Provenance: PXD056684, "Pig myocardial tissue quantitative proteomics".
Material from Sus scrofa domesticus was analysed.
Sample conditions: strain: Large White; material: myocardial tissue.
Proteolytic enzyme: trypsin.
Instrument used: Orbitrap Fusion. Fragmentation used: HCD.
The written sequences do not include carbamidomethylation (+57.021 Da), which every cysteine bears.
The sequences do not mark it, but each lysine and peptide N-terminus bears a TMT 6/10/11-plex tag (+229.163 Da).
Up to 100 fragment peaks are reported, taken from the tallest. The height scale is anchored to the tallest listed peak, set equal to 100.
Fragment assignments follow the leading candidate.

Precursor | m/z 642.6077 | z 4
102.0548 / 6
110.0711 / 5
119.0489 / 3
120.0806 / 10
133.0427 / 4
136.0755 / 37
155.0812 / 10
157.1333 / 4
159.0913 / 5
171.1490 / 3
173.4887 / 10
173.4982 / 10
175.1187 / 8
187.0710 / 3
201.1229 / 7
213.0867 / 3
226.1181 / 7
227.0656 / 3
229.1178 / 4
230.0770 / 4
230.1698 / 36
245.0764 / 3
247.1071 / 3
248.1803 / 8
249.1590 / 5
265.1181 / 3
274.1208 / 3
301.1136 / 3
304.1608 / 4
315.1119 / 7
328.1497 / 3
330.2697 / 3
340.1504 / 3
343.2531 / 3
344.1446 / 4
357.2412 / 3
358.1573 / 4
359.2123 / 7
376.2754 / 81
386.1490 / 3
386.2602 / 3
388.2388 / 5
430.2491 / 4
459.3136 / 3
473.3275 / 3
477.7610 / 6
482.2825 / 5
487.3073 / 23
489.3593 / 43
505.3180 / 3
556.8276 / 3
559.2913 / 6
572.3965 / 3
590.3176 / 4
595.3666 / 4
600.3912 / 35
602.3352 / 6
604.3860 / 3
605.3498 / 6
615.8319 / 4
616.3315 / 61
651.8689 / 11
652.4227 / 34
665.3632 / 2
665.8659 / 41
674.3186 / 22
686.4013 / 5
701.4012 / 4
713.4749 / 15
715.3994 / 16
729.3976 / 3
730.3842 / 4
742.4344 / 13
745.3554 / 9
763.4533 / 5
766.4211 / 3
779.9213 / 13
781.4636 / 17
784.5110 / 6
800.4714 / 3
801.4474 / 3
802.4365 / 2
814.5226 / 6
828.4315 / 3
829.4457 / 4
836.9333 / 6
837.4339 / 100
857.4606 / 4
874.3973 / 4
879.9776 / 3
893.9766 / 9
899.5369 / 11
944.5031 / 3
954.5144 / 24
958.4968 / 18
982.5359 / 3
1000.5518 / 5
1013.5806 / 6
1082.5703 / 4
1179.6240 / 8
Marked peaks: 376.2754 = y1 | 489.3593 = y2 | 652.4227 = y3 | 781.4636 = y4 | 359.2123 = b1 | 430.2491 = b2 | 559.2913 = b3 | 674.3186 = b4 | 745.3554 = b5 | 874.3973 = b6 | 616.3315 = b7++ | 665.8659 = b8++ | 715.3994 = b9++ | 779.9213 = b10++ | 837.4339 = b11++ | 893.9766 = b12++ | 958.4968 = b13++ | 763.4533 = y4-H2O | 828.4315 = b11-H2O++ | 187.0710 = DA internal | 201.1229 = VE-CO internal | 227.0656 = ED-H2O internal | 229.1178 = VE internal | 245.0764 = ED internal | 340.1504 = EDI-H2O internal | 344.1446 = VED internal | 358.1573 = EDI internal | 102.0548 = imm. E | 136.0755 = imm. Y | 230.1698 = whole tag
Suggested sequence: EAEDAEKVVEDIEYLK
Posterior probability: 99%
Modified residues: only the fixed ones
Mass error: +1.2 ppm
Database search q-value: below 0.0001
Likely co-fragmented peptide: GTVLLADNVICPGAPDFLAHVR [z=4] - 175.1187 = y1 | 388.2388 = b2 | 482.2825 = y4 | 487.3073 = b3 | 595.3666 = y5 | 600.3912 = b4 | 713.4749 = b5 | 742.4344 = y6 | 784.5110 = b6 | 857.4606 = y7 | 899.5369 = b7 | 954.5144 = y8 | 1013.5806 = b8 | 1082.5703 = y10 | 1179.6240 = y11